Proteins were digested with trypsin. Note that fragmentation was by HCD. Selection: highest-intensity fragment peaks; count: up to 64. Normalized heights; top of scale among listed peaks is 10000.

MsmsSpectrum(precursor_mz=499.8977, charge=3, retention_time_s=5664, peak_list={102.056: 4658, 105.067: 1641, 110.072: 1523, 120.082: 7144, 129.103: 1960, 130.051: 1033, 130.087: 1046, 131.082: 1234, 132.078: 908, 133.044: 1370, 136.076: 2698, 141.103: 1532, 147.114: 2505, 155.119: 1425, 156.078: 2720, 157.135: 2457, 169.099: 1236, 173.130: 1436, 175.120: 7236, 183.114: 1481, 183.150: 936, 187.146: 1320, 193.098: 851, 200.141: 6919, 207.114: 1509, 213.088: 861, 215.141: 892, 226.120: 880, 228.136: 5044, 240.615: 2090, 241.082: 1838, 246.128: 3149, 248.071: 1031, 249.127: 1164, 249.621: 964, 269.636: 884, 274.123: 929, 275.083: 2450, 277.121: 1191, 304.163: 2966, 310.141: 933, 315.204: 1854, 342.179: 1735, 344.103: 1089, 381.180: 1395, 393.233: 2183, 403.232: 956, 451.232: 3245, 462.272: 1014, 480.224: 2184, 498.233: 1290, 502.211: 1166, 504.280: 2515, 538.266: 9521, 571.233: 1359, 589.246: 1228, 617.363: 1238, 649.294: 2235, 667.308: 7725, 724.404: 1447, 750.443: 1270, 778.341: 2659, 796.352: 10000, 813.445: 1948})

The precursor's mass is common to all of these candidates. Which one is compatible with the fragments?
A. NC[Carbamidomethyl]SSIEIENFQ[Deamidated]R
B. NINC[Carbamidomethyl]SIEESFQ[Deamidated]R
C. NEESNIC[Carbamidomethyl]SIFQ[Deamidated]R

B, peptide NINC[Carbamidomethyl]SIEESFQ[Deamidated]R. Per candidate, the matched b and y ions number 5 for A, 12 for B and 4 for C.

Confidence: confident
Peak labels: 102.056 = immonium E, 120.082 = immonium F, 133.044 = immonium C(cam), 175.120 = y1+, 200.141 = a2+, 226.120 = y3++, 228.136 = b2+, 248.071 = int C[Carbamidomethyl]S, 249.127 = int FQ[Deamidated]-CO, 269.636 = y4++, 275.083 = int NC[Carbamidomethyl], 277.121 = int FQ[Deamidated], 304.163 = y2+, 342.179 = b3+, 451.232 = y3+, 502.211 = b4+, 538.266 = y4+, 571.233 = b5-H2O+, 589.246 = b5+, 649.294 = y5-H2O+, 667.308 = y5+, 778.341 = y6-H2O+, 796.352 = y6+